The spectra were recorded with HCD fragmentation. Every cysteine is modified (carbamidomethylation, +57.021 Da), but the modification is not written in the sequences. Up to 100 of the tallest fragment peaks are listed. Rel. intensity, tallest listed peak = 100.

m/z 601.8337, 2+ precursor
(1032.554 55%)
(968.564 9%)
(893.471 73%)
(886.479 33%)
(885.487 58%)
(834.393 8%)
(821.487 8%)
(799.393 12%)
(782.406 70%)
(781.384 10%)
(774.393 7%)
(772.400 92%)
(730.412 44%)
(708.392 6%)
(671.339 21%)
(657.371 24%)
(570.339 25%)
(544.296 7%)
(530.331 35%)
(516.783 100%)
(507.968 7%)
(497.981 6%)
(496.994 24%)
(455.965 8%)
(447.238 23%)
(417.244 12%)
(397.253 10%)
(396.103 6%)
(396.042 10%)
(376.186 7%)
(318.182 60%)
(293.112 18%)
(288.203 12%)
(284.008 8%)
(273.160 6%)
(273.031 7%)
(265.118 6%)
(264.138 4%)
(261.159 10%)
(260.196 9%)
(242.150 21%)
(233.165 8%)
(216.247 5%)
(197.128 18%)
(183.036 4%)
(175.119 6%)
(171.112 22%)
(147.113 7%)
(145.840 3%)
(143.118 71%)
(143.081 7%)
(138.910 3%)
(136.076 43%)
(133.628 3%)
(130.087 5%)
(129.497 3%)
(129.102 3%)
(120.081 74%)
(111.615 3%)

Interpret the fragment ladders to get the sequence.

Precursor m/z = 601.8337, charge = 2+, neutral mass = 1201.653 Da.

Reading from the C-terminal end, the y series starts at water plus a proton (19.018):
y1 147.113: +128.095 = K
y2 260.196: +113.083 = L/I
y3 397.253: +137.057 = H
y4 544.296: +147.043 = M(+15.99)
y5 657.371: +113.075 = L/I
y6 772.400: +115.029 = D
y7 885.487: +113.087 = L/I
y8 1032.554: +147.067 = F
Subtract the last y ion from the whole peptide (MH+): 170.11 = possibly A + V, or G + L/I

b ions, from the N-terminus, starting at a proton (1.007):
b2 171.112: +170.105 = possibly A + V, or G + L/I
b3 318.182: +147.070 = F

The steps fix (170.105 Da)FLDLM[Oxidation]HLK, where a mass stands for residues that they leave open. Each L may be isoleucine.

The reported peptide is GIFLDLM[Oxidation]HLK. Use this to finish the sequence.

170.105: GI, 170.106 by calculation
Peptide mass: 1201.653 Da (calculated).

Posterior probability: 99%
What each peak is: 120.081 [Imm-F] | 129.102 [y1-18] | 130.087 [y1-17] | 143.118 [a2] | 147.113 [y1] | 171.112 [b2] | 233.165 [int(IF-28)] | 260.196 [y2] | 261.159 [int(IF)] | 318.182 [b3] | 376.186 [int(FLD)] | 397.253 [y3] | 516.783 [y8(2+)] | 544.296 [y4] | 657.371 [y5] | 772.400 [y6] | 821.487 [y7-64] | 885.487 [y7] | 1032.554 [y8]